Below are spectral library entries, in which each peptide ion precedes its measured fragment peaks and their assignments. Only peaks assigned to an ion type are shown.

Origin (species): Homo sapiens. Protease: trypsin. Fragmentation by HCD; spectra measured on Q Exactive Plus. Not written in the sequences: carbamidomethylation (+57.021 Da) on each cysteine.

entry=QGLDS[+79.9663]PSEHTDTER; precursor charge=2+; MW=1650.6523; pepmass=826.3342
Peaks
* (112.088, 9.6%) [immonium R-NH3]
* (168.077, 28.0%) [b2-H2O]
* (175.118, 81.9%) [y1]
* (185.092, 8.6%) [PS internal]
* (186.086, 13.3%) [b2]
* (282.145, 32.0%) [b3-NH3]
* (304.162, 8.8%) [y2]
* (396.189, 15.8%) [b4-H2O]
* (405.209, 100.0%) [y3]
* (520.233, 27.6%) [y4]
* (527.233, 26.2%) [y9-H2O++]
* (536.240, 56.3%) [y9++]
* (570.747, 59.9%) [y10-H3PO4++]
* (621.281, 51.9%) [y5]
* (628.258, 57.6%) [y11-H3PO4++]
* (713.315, 11.6%) [y13-H3PO4++]
* (758.340, 89.3%) [y6]
* (777.334, 10.6%) [precursor-H3PO4++]
* (887.383, 34.4%) [y7]
* (974.412, 35.7%) [y8]
* (1053.460, 8.7%) [y9-H2O]
* (1071.477, 55.2%) [y9]
* (1255.514, 13.1%) [y11-H3PO4]
Match confidence: confident

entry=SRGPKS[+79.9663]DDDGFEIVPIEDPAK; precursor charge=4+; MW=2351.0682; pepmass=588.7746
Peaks
* (102.055, 18.9%) [immonium E]
* (120.081, 78.8%) [immonium F]
* (129.102, 36.4%) [y1-H2O]
* (130.086, 16.5%) [y1-NH3]
* (147.113, 35.5%) [y1]
* (169.097, 12.0%) [PA internal]
* (183.149, 47.0%) [PI-CO internal]
* (200.139, 12.7%) [y2-H2O]
* (211.144, 21.2%) [PI internal]
* (218.150, 13.3%) [y2]
* (227.115, 11.4%) [b2-NH3]
* (244.141, 11.2%) [b2]
* (315.202, 100.0%) [y3]
* (385.208, 38.9%) [y7++]
* (430.229, 13.5%) [y4]
* (455.213, 33.0%) [PIED internal]
* (526.308, 17.3%) [b5]
* (572.755, 18.6%) [b11-H3PO4++]
* (637.274, 37.6%) [b12-H3PO4++]
* (672.361, 10.9%) [y6]
* (686.262, 21.4%) [b12++]
* (693.819, 11.0%) [b13-H3PO4++]
* (769.407, 92.1%) [y7]
Match confidence: confident

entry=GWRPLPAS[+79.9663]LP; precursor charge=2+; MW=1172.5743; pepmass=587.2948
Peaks
* (112.087, 8.4%) [immonium R-NH3]
* (116.071, 100.0%) [y1]
* (141.102, 5.6%) [PA-CO internal]
* (169.097, 6.5%) [PA internal]
* (244.108, 7.5%) [b2]
* (400.208, 26.9%) [b3]
* (497.263, 5.0%) [b4]
* (582.352, 31.3%) [a5]
* (610.346, 40.4%) [b5]
* (778.427, 2.7%) [b7]
* (847.458, 31.6%) [b8-H3PO4]
* (960.535, 7.5%) [b9-H3PO4]
Match confidence: confident